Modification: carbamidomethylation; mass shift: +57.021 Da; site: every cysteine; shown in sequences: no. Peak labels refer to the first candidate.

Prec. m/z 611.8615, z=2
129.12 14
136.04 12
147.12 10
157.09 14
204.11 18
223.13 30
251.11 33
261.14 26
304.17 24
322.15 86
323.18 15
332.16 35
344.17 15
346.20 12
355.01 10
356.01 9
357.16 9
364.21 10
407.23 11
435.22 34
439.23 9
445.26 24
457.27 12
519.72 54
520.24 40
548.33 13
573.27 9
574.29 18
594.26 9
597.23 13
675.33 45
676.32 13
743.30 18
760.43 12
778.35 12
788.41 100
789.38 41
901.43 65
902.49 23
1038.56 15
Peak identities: 147.12 y1 +K, 204.11 y2 +G, 261.14 y3 +G, 332.16 y4 +A, 445.26 y5 +L, 574.29 y6 +E, 675.33 y7 +T, 788.41 y8 +I, 901.43 y9 +L, 1038.56 y10 +H, 519.72 y10^2, 322.15 b3 +AIH, 435.22 b4 +L, 548.33 b5 +I, 778.35 b7 +TE, 129.12 y1-18, 304.17 b3-18, 760.43 b7-18, 157.09 a2, 407.23 a4, 676.32 y7 iso1, 789.38 y8 iso1, 902.49 y9 iso1
Peptide: AIHLITELAGGK
Posterior probability: 0.99
Modified residues: none; Theoretical neutral mass: 1221.7081 Da; Precursor error: +0.3 ppm; Share of listed intensity explained: 73%; Cleavages seen: 10 of 11; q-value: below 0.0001; Protein match: Phenylalanine--tRNA ligase beta subunit (pheT, Q113M0); Position in protein: 387-398; Organism: Trichodesmium erythraeum; Observed mass: 1221.708 Da

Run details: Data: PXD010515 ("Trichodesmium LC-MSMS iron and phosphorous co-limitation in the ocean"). The sample is from Trichodesmium erythraeum IMS101. The sample: strain: IMS101. Protein digestion was performed with trypsin. The instrument used was Orbitrap Fusion. The fragment scans are low resolution (about ±0.5 m/z).